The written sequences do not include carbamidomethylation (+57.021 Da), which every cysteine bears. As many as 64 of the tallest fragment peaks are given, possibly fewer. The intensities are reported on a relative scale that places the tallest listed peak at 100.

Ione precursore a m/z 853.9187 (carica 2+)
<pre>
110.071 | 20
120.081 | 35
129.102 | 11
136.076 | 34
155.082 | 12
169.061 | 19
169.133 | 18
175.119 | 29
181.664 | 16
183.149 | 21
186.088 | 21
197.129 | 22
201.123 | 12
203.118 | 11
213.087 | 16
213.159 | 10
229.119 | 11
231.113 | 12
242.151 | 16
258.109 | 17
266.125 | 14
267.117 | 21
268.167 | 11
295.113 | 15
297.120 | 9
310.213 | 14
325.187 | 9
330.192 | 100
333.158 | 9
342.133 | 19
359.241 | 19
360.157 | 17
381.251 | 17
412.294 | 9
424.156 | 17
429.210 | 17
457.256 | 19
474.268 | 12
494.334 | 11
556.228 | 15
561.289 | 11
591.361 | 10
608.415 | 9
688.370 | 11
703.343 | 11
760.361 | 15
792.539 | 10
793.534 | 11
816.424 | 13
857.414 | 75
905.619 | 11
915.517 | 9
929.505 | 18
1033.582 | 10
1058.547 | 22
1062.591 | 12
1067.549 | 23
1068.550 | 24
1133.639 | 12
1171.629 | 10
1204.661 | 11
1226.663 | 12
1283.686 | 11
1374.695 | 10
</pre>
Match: M[Oxidation]FEGPVQDLIDELGK (very likely, 90%)
Modified residues: oxidation on M1; Molecular formula: C75H119N17O26S; Precursor error: -0.3 ppm; Share of listed intensity explained: 15%; Source protein: Recombination protein RecR (recR, P9WHI3); Position in protein: 1-15; Species: Mycobacterium tuberculosis; Neutral mass: 1705.823 Da; Order not shown by the fragments: M1-F2, P5-I10, D11-K15
Identified fragments: 561.289 -> y5, 1226.663 -> y11, 1283.686 -> y12, 295.113 -> b2, 424.156 -> b3, 129.102 -> y1-H2O, 231.113 -> b2-CH4SO, 360.157 -> b3-CH4SO, 267.117 -> a2, 120.081 -> immonium F
Likely also present: KLGIPVIAILDTNCDPDEVDYPIPGNDDAIR [z=4] - 175.119 -> y1, 359.241 -> y3, 412.294 -> b4, 474.268 -> y4, 608.415 -> b6, 703.343 -> y6, 760.361 -> y7, 792.539 -> b8, 857.414 -> y8, 905.619 -> b9, 1067.549 -> y10

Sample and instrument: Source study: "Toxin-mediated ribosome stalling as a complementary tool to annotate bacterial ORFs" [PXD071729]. Sample species: Mycobacterium tuberculosis H37Rv. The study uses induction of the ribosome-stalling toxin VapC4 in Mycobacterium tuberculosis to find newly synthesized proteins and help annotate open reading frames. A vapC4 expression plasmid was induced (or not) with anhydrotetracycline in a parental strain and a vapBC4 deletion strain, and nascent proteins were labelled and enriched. Proteolysis was carried out with trypsin. MS used: Orbitrap Eclipse.